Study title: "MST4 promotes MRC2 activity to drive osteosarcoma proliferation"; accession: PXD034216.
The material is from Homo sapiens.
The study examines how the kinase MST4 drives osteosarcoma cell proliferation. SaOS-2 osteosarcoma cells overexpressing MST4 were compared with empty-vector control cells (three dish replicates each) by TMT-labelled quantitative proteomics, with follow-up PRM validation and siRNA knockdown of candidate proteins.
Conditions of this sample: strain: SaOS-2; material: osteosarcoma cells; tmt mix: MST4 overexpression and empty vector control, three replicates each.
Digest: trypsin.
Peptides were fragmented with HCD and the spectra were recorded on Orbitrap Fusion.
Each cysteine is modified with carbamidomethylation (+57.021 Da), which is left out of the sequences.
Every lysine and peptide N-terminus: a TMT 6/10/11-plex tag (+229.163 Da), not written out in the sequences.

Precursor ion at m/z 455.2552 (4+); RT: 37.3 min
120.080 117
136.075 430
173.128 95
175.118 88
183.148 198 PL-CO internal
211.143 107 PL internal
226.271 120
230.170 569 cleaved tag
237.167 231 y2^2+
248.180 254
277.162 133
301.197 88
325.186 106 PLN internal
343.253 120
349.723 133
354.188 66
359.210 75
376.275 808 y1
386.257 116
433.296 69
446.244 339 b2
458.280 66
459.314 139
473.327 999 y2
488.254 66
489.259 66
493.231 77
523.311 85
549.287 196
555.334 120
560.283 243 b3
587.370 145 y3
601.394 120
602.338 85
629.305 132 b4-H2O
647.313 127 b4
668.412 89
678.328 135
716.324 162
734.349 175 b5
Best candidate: TDNSSLSSPLNPK
Posterior probability: 99%
Could also be: none
Molecular formula: C72[13C]8H134N18[15N]2O27
Mass error: -1.1 ppm
Protein's organism: Homo sapiens
Order taken from the database: T1-D2, L6-L10